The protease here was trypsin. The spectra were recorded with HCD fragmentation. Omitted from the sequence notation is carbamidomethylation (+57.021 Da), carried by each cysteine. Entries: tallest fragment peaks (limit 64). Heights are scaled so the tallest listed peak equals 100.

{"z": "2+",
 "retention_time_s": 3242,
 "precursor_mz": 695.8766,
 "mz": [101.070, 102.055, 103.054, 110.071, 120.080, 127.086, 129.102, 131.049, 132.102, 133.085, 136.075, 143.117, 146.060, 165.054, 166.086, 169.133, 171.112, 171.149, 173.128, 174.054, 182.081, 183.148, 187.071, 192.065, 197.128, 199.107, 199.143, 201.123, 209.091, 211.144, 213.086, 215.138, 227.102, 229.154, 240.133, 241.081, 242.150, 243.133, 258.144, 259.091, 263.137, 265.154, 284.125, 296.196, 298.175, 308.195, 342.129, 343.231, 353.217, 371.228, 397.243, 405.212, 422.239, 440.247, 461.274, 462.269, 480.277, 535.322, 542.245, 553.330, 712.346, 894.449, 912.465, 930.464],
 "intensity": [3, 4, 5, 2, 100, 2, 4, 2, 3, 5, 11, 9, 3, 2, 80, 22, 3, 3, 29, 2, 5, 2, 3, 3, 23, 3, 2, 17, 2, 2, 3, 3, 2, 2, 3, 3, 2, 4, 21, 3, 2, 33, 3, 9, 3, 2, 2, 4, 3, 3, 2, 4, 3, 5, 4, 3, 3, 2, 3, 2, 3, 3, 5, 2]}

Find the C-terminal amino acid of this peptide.
It is phenylalanine (F).

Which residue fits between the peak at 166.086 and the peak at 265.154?
Observed difference: 99.068. Matching residue: valine (V). Residue mass: 99.068.

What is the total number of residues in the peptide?
13 residues long.

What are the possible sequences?
SLGLSLEETPVVF
Certainty: near certain

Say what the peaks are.
102.055	imm(E)
120.080	imm(F)
143.117	internal LG-CO
166.086	y1
169.133	internal PV-CO
171.112	internal LG
171.149	internal VV-CO
173.128	a2
197.128	internal PV
199.107	internal TP
199.143	internal VV
201.123	b2
215.138	internal LE-CO
240.133	b3-H2O
241.081	internal EE-H2O
243.133	internal LE
258.144	b3
259.091	internal EE
265.154	y2
296.196	internal PVV
298.175	internal TPV
343.231	a4
353.217	b4-H2O
371.228	b4
397.243	internal TPVV
440.247	b5-H2O
461.274	y4
553.330	b6-H2O
912.465	b9-H2O

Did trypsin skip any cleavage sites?
No, none.

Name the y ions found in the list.
y1, y2 and y4.

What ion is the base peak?
The peak at m/z 120.080 is the ion imm(F), which here means the immonium ion of phenylalanine.

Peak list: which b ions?
b2, b3 and b4.